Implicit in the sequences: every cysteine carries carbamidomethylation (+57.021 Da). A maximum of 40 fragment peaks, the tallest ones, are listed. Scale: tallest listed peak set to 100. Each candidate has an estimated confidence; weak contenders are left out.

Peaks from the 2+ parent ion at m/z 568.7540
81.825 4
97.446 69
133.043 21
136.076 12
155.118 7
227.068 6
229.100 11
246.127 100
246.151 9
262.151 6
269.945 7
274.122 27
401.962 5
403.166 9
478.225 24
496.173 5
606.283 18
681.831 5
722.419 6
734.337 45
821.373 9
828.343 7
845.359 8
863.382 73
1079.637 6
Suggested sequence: CLEQQSESR
Reliability: 0.99
Other candidates: none
Modified residues: only the fixed ones
Chemical formula: C43H73N15O19S
Calculated monoisotopic mass: 1135.4928 Da
Precursor mass error: +0.6 ppm
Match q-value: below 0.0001
Protein match: SLIT-ROBO Rho GTPase-activating protein 3 (Srgap3, Q812A2)
Organism: Mus musculus
Observed mass: 1135.493 Da
Stretches of unproven order: C1-L2, S6-E7, S8-R9
Peak labels:
133.04  a1
246.13  a2
262.15  y2
274.12  b2
403.17  b3
478.23  y4
606.28  y5
734.34  y6
863.38  y7

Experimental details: The sample under study is from Mus musculus. Sample conditions: material: whole brain lysate immunoprecipitate; treatment: control IgG IP; extract: gel plug in-gel tryptic digest. Proteins were digested with trypsin. Instrument: Q Exactive Plus, HCD.